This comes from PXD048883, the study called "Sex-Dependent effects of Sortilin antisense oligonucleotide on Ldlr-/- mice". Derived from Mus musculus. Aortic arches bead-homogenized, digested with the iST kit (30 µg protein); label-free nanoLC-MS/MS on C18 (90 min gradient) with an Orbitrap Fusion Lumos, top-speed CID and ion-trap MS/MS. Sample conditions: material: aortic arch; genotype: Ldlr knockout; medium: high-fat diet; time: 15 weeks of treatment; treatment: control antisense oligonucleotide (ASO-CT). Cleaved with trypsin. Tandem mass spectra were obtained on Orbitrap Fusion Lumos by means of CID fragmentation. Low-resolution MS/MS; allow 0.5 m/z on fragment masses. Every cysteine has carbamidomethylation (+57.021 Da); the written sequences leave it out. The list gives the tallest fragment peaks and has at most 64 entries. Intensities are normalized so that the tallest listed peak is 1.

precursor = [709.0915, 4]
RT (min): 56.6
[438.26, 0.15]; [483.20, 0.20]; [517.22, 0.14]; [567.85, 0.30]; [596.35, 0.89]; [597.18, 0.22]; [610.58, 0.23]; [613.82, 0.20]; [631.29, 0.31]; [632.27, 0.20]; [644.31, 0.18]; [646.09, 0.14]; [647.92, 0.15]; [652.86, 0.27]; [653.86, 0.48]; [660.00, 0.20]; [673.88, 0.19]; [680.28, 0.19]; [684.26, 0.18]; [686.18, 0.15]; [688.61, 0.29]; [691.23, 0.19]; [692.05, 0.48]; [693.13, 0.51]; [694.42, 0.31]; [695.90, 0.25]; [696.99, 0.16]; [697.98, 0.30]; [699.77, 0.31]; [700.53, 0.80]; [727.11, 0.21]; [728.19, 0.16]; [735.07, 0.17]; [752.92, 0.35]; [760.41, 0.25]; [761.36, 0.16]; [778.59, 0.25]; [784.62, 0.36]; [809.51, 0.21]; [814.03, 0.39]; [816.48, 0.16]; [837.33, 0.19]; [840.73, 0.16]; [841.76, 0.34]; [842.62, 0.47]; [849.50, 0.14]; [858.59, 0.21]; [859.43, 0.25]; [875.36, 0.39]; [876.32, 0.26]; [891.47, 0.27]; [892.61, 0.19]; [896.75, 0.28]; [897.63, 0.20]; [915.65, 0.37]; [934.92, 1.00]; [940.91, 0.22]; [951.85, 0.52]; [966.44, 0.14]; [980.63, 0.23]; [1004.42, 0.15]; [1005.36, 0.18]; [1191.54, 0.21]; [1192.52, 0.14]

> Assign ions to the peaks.
| m/z | ion |
|---|---|
| 438.26 | y7++ |
| 483.20 | b4-NH3 |
| 517.22 | y4 |
| 631.29 | y5 |
| 653.86 | b16+++ |
| 691.23 | y11++ |
| 692.05 | b17+++ |
| 727.11 | b12++ |
| 760.41 | y6 |
| 761.36 | y6 iso1 |
| 784.62 | b13++ |
| 841.76 | b14++ |
| 875.36 | y7 |
| 876.32 | y7 iso1 |
| 915.65 | b15++ |
| 1004.42 | y8 |

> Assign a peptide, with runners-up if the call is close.
LKEEIDLLNRDLDDM[+15.9949]EDENEQLK
Estimated confidence: firm, 99%

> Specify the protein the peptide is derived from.
PRKC apoptosis WT1 regulator protein (Pawr, Q925B0), residues 296 to 318.